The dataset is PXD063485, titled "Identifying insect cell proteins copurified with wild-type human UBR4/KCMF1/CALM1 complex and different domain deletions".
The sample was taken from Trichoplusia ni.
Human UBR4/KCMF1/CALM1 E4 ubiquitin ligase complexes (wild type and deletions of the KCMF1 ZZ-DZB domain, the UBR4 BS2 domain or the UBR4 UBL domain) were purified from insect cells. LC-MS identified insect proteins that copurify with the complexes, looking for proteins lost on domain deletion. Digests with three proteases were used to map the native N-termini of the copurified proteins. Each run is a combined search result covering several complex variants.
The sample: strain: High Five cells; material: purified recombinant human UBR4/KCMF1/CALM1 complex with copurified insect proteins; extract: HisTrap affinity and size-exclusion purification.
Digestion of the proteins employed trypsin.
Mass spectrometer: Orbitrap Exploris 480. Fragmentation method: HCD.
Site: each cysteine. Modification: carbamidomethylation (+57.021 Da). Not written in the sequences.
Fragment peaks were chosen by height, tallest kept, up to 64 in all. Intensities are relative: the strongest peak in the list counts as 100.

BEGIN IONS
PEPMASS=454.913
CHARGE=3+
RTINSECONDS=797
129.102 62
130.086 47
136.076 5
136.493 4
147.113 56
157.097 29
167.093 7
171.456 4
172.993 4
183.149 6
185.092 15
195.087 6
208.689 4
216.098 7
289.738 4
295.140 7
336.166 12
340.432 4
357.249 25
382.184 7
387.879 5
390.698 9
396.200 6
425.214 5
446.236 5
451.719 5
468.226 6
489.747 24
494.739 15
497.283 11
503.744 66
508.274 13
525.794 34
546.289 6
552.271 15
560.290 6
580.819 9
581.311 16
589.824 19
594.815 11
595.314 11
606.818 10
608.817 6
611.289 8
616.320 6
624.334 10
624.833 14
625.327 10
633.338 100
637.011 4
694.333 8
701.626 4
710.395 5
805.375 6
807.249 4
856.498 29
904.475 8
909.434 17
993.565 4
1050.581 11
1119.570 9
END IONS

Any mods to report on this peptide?
No, there is none to report.

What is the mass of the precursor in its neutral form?
Mass (neutral) 1361.717 Da, computed as (m/z − 1.00728) × 3.

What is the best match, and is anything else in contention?
PSQGHGQRSAPLK
Reliability: 0.99

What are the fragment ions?
- y1-H2O, 129.102
- y1-NH3, 130.086
- y1, 147.113
- a2, 157.097
- int. GH-CO, 167.093
- b2, 185.092
- int. GH, 195.087
- int. SQ, 216.098
- b3-H2O, 295.140
- y3, 357.249
- b9++, 468.226
- b10-H2O++, 494.739
- y9++, 497.283
- b10++, 503.744
- y10++, 525.794
- b11++, 552.271
- y11-H2O++, 580.819
- y11-NH3++, 581.311
- y11++, 589.824
- b12++, 608.817
- y12-H2O++, 624.334
- y12-H2O++ M+1, 624.833
- y12++, 633.338
- y8, 856.498
- y9, 993.565
- y10, 1050.581